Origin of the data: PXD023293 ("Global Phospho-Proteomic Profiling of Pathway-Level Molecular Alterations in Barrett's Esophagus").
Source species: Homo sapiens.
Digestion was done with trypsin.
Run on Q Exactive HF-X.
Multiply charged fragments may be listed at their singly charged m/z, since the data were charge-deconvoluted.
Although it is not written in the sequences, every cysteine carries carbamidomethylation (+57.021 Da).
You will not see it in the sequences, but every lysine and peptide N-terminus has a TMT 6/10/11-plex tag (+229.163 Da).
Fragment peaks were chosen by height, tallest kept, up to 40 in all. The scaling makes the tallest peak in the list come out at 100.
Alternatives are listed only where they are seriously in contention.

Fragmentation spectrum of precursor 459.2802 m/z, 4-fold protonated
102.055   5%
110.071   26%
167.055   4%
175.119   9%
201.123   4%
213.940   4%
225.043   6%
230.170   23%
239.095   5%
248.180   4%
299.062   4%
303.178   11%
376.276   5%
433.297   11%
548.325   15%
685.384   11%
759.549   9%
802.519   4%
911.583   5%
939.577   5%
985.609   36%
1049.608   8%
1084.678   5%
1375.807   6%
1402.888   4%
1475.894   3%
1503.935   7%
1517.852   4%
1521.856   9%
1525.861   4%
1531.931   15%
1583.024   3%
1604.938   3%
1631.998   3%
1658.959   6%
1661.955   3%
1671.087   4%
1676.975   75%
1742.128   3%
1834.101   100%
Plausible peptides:
  ELKSEKEQR [0.90]
PTMs: only the fixed ones; Molecular formula: C71[13C]12H143N18[15N]3O24; Monoisotopic mass: 1833.0928 Da; Explained intensity: 38%; Backbone bonds with an ion: 4 of 8; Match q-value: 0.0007; Precursor neutral mass: 1833.092 Da; Order not fixed by the main ion series: L2-K6
Fragment ions: 102.055 -> immonium E; 175.119 -> y1; 230.170 -> whole tag; 303.178 -> y2; 1402.888 -> b6; 1475.894 -> y8; 1503.935 -> a7; 1531.931 -> b7; 1834.101 -> p